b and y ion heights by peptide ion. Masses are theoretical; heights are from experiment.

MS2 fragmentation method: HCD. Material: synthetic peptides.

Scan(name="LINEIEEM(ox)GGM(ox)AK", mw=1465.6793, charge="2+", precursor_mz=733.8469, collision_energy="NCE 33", peaks={147.113: (10, "y_1"), 218.150: (13, "y_2"), 227.175: (68, "b_2"), 341.218: (47, "b_3"), 365.185: (7, "y_3"), 378.157: (4, "y_7++"), 422.207: (9, "y_4"), 470.261: (55, "b_4"), 479.228: (35, "y_5"), 499.220: (3, "y_9++"), 620.763: (3, "y_11++"), 626.264: (25, "y_6"), 712.388: (3, "b_6"), 755.306: (35, "y_7"), 884.349: (100, "y_8"), 997.433: (57, "y_9"), 1126.475: (20, "y_10"), 1240.518: (44, "y_11")})

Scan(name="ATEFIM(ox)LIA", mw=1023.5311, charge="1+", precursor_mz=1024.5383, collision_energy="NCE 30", peaks={173.092: (17, "b_2"), 302.135: (65, "b_3"), 449.203: (96, "b_4"), 463.258: (13, "y_4"), 562.287: (53, "b_5"), 709.323: (100, "b_6"), 822.407: (48, "b_7")})

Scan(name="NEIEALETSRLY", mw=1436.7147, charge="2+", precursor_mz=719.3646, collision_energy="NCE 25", peaks={182.081: (9, "y_1"), 244.093: (100, "b_2"), 295.165: (15, "y_2"), 357.177: (65, "b_3"), 451.266: (10, "y_3"), 486.219: (26, "b_4"), 538.298: (18, "y_4"), 557.257: (27, "b_5"), 572.286: (23, "b_10++"), 597.822: (6, "y_10++"), 628.828: (5, "b_11++"), 639.346: (40, "y_5"), 670.341: (13, "b_6"), 768.389: (76, "y_6"), 799.383: (7, "b_7"), 881.473: (54, "y_7"), 952.510: (65, "y_8"), 1081.552: (99, "y_9"), 1143.564: (19, "b_10"), 1194.636: (45, "y_10"), 1256.648: (5, "b_11")})

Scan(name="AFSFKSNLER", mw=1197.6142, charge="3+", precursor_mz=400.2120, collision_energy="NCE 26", peaks={175.119: (4, "y_1"), 219.113: (11, "b_2"), 304.162: (3, "y_2"), 373.711: (27, "y_6++"), 417.246: (3, "y_3"), 447.246: (14, "y_7++"), 490.762: (100, "y_8++"), 531.289: (6, "y_4"), 564.296: (17, "y_9++"), 618.321: (31, "y_5"), 746.416: (13, "y_6")})

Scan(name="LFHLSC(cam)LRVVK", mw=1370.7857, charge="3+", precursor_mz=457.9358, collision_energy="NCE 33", peaks={147.113: (95, "y_1"), 173.128: (2, "y_3++"), 246.181: (9, "y_2"), 261.160: (15, "b_2"), 345.250: (2, "y_3"), 387.736: (10, "y_6++"), 398.219: (46, "b_3"), 431.252: (36, "y_7++"), 487.794: (73, "y_8++"), 501.351: (7, "y_4"), 511.303: (2, "b_4"), 514.279: (28, "b_8++"), 556.324: (100, "y_9++"), 563.813: (10, "b_9++"), 614.435: (10, "y_5"), 629.858: (23, "y_10++"), 774.465: (19, "y_6"), 861.497: (99, "y_7"), 974.582: (57, "y_8")})

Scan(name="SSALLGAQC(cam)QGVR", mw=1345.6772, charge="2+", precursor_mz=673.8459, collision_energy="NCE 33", peaks={175.071: (3, "b_2"), 175.119: (7, "y_1"), 246.108: (43, "b_3"), 359.193: (23, "b_4"), 459.267: (4, "y_4"), 472.277: (3, "b_5"), 494.753: (4, "y_9++"), 619.298: (10, "y_5"), 747.357: (13, "y_6"), 818.394: (14, "y_7"), 875.415: (100, "y_8"), 988.499: (37, "y_9"), 1101.583: (4, "y_10"), 1172.620: (1, "y_11")})

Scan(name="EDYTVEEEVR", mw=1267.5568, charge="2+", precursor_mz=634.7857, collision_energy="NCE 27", peaks={175.119: (6, "y_1"), 245.077: (23, "b_2"), 274.187: (9, "y_2"), 380.695: (2, "y_6++"), 403.230: (9, "y_3"), 408.140: (8, "b_3"), 431.219: (3, "y_7++"), 509.188: (6, "b_4"), 512.751: (6, "y_8++"), 532.273: (24, "y_4"), 608.256: (2, "b_5"), 661.315: (100, "y_5"), 760.384: (58, "y_6"), 861.431: (42, "y_7"), 1024.495: (16, "y_8"), 1139.521: (2, "y_9")})

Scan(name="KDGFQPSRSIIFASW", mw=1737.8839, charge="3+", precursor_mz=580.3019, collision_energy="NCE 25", peaks={205.097: (100, "y_1"), 244.129: (2, "b_2"), 292.129: (80, "y_2"), 363.166: (4, "y_3"), 510.235: (2, "y_4"), 558.793: (11, "b_10++"), 576.278: (3, "b_5"), 615.336: (31, "b_11++"), 688.870: (31, "b_12++"), 724.388: (68, "b_13++"), 767.904: (67, "b_14++")})

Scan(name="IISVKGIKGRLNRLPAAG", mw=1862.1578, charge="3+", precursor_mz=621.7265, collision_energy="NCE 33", peaks={147.076: (1, "y_2"), 227.175: (9, "b_2"), 314.207: (7, "b_3"), 315.166: (2, "y_4"), 576.852: (2, "y_11++"), 633.394: (3, "y_12++"), 661.904: (35, "y_13++"), 725.952: (33, "y_14++"), 775.486: (12, "y_15++"), 811.478: (3, "y_8"), 819.002: (100, "y_16++"), 875.544: (12, "y_17++")})

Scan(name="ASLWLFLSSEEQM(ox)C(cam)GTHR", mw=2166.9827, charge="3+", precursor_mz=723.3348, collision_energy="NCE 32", peaks={159.076: (12, "b_2"), 175.119: (40, "y_1"), 312.178: (21, "y_2"), 413.226: (14, "y_3"), 458.240: (30, "b_4"), 470.247: (25, "y_4"), 571.324: (7, "b_5"), 625.748: (20, "y_10++"), 630.278: (31, "y_5"), 669.264: (71, "y_11++"), 718.392: (6, "b_6"), 725.806: (50, "y_12++"), 777.313: (27, "y_6"), 799.340: (100, "y_13++"), 855.882: (76, "y_14++"), 905.372: (22, "y_7"), 948.922: (33, "y_15++"), 1034.414: (34, "y_8"), 1163.457: (17, "y_9"), 1250.489: (35, "y_10"), 1337.521: (56, "y_11"), 1450.605: (8, "y_12")})

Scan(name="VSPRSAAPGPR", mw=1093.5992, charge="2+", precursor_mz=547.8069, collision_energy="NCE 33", peaks={175.119: (35, "y_1"), 187.108: (33, "b_2"), 426.246: (40, "y_4"), 440.262: (21, "b_4"), 454.757: (100, "y_9++"), 497.283: (19, "y_5"), 498.273: (23, "y_10++"), 527.294: (19, "b_5"), 568.320: (21, "y_6"), 598.331: (9, "b_6"), 655.352: (58, "y_7"), 669.368: (100, "b_7"), 823.442: (53, "b_9"), 920.495: (14, "b_10")})

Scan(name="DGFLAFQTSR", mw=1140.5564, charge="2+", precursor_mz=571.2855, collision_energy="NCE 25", peaks={173.056: (2, "b_2"), 175.119: (2, "y_1"), 262.151: (5, "y_2"), 319.666: (2, "y_5++"), 320.124: (71, "b_3"), 363.199: (10, "y_3"), 411.727: (8, "y_7++"), 433.208: (19, "b_4"), 485.261: (7, "y_8++"), 491.257: (20, "y_4"), 504.245: (18, "b_5"), 638.326: (75, "y_5"), 651.314: (4, "b_6"), 709.363: (100, "y_6"), 822.447: (52, "y_7"), 969.515: (1, "y_8")})

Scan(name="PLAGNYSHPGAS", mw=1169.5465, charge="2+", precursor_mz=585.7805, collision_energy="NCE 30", peaks={106.050: (1, "y_1"), 177.087: (2, "y_2"), 211.144: (86, "b_2"), 234.108: (2, "y_3"), 282.181: (26, "b_3"), 331.161: (90, "y_4"), 339.203: (6, "b_4"), 420.704: (6, "b_8++"), 453.246: (3, "b_5"), 468.220: (12, "y_5"), 469.230: (3, "b_9++"), 497.741: (11, "b_10++"), 533.259: (13, "b_11++"), 537.254: (4, "y_11++"), 555.252: (12, "y_6"), 616.309: (4, "b_6"), 703.341: (4, "b_7"), 718.315: (10, "y_7"), 832.358: (7, "y_8"), 840.400: (27, "b_8"), 889.380: (33, "y_9"), 960.417: (100, "y_10"), 1073.501: (26, "y_11")})